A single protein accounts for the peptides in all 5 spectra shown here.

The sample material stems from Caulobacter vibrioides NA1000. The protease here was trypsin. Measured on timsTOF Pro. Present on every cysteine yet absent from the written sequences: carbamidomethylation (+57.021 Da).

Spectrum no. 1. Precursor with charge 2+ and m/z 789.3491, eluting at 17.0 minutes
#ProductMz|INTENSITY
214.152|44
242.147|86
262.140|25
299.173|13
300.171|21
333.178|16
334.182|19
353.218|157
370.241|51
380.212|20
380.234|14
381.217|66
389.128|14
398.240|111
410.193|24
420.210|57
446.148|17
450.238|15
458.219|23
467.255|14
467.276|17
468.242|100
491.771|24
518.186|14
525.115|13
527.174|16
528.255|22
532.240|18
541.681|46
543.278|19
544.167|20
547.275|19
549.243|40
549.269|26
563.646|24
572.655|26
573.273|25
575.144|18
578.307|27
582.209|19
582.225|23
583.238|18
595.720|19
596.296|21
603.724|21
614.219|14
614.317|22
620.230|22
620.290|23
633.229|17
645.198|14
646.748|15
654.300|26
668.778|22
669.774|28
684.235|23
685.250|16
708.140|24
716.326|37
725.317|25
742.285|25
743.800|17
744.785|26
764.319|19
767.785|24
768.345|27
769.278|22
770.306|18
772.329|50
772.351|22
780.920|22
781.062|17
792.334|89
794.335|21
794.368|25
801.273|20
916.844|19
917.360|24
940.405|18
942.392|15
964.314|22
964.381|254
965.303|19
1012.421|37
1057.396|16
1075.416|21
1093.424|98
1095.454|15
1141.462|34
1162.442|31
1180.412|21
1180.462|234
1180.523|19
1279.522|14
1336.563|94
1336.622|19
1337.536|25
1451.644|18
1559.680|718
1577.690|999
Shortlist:
1. QLGVSEGDGDAESADK	99%
Matched peaks: 262.140 [y2], 333.178 [y3], 420.210 [y4], 549.243 [y5], 620.290 [y6], 792.334 [y8], 964.381 [y10], 1093.424 [y11], 1180.462 [y12], 1279.522 [y13], 1336.563 [y14], 668.778 [y14++], 725.317 [y15++], 242.147 [b2], 299.173 [b3], 398.240 [b4], 614.317 [b6], 1075.416 [y11-H2O], 1162.442 [y12-H2O], 582.225 [y12-NH3++], 716.326 [y15-H2O++], 380.234 [b4-H2O], 381.217 [b4-NH3], 467.255 [b5-H2O], 468.242 [b5-NH3], 596.296 [b6-H2O], 654.300 [b7-NH3], 768.345 [b8-H2O], 940.405 [b10-H2O], 1012.421 [b11-NH3], 1141.462 [b12-NH3], 214.152 [a2], 1577.690 [precursor], 389.128 [int(SEGD)]

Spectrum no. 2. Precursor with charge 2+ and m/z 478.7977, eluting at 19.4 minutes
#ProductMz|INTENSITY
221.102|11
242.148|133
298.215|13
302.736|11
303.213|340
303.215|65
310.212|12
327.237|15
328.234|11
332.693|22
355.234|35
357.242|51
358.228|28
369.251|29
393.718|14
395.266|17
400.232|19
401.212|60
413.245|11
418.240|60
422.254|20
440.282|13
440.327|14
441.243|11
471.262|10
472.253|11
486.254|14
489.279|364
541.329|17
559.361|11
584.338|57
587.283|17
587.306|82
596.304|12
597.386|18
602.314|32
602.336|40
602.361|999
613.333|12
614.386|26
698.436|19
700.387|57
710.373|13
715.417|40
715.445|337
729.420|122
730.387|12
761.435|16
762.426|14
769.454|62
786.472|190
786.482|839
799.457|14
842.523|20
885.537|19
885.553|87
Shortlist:
1. AVAILADKR	99%
Matched peaks: 303.213 [y2], 418.240 [y3], 489.279 [y4], 602.361 [y5], 715.445 [y6], 358.228 [y6++], 786.482 [y7], 885.553 [y8], 242.148 [b3], 355.234 [b4], 400.232 [y3-H2O], 401.212 [y3-NH3], 471.262 [y4-H2O], 472.253 [y4-NH3], 769.454 [y7-NH3], 327.237 [a4], 369.251 [int(AILA)]

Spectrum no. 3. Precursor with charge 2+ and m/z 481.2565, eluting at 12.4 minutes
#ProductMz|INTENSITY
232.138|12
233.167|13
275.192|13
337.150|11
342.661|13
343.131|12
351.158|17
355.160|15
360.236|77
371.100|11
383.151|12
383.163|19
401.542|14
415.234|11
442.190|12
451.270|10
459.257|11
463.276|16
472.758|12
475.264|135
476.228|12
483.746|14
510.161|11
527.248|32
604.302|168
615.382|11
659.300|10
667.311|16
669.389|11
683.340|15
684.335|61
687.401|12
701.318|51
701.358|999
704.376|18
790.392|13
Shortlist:
1. FIPEDKGR	99%
Matched peaks: 232.138 [y2], 360.236 [y3], 475.264 [y4], 604.302 [y5], 701.358 [y6], 683.340 [y6-H2O], 684.335 [y6-NH3], 233.167 [a2], 527.248 [int(PEDKG)]

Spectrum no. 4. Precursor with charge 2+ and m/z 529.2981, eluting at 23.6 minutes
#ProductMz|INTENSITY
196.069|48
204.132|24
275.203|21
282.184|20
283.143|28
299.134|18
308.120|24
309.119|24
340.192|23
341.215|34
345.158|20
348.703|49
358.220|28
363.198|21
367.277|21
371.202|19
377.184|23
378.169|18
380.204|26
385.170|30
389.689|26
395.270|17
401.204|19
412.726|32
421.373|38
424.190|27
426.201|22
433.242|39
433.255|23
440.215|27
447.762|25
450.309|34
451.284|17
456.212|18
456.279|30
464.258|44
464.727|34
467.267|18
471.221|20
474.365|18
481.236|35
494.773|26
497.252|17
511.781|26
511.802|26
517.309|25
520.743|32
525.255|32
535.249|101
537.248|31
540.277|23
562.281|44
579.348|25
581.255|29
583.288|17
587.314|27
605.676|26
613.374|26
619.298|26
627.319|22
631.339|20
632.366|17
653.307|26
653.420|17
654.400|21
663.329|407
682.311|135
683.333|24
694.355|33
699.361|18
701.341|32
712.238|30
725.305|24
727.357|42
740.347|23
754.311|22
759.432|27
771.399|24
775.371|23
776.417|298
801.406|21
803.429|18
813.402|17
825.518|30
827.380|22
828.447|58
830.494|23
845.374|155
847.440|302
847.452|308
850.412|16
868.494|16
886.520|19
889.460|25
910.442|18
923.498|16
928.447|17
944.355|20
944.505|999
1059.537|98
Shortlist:
1. LPAITEGASAK	99%
Matched peaks: 433.242 [y5], 562.281 [y6], 663.329 [y7], 776.417 [y8], 847.452 [y9], 944.505 [y10], 282.184 [b3], 395.270 [b4], 380.204 [y8-NH3++], 401.204 [int(ITEG)]
Likely interfering peptide: DVYFSSDAR (2+), giving 378.169 [b3], 535.249 [y5], 682.311 [y6], 845.374 [y7]

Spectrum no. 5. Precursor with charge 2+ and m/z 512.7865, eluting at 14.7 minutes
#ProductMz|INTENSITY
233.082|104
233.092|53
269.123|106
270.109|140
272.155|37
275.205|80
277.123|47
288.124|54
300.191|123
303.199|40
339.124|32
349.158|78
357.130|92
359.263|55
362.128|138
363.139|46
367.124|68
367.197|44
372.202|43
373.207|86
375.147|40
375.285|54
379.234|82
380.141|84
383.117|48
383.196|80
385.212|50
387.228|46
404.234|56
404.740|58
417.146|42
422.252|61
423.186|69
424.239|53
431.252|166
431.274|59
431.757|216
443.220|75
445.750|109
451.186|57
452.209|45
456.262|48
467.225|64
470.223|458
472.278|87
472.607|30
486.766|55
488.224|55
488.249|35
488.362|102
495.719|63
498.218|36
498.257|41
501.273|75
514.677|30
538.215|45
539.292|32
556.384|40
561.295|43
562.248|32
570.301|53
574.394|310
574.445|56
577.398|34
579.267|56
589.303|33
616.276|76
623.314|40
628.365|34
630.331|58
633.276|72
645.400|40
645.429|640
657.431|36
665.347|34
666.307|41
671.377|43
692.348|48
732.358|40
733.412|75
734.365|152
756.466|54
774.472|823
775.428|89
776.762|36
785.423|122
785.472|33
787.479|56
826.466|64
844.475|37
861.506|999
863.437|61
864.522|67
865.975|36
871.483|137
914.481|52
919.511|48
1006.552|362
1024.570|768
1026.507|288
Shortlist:
1. YSEASLVKK	99%
Matched peaks: 275.205 [y2], 574.394 [y5], 645.429 [y6], 774.472 [y7], 861.506 [y8], 431.252 [y8++], 380.141 [b3], 451.186 [b4], 538.215 [b5], 556.384 [y5-H2O], 756.466 [y7-H2O], 379.234 [y7-NH3++], 844.475 [y8-NH3], 422.252 [y8-H2O++], 233.092 [b2-H2O], 362.128 [b3-H2O], 633.276 [b6-H2O], 732.358 [b7-H2O], 423.186 [a4], 1024.570 [precursor], 300.191 [int(SLV)]

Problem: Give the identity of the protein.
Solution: DNA topoisomerase 1 (topA, A0A0H3CA12).

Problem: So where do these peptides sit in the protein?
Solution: LPAITEGASAK (438-448), YSEASLVKK (465-473), FIPEDKGR (505-512), QLGVSEGDGDAESADK (631-646), AVAILADKR (754-762).

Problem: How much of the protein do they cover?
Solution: 53/899 residues (6%).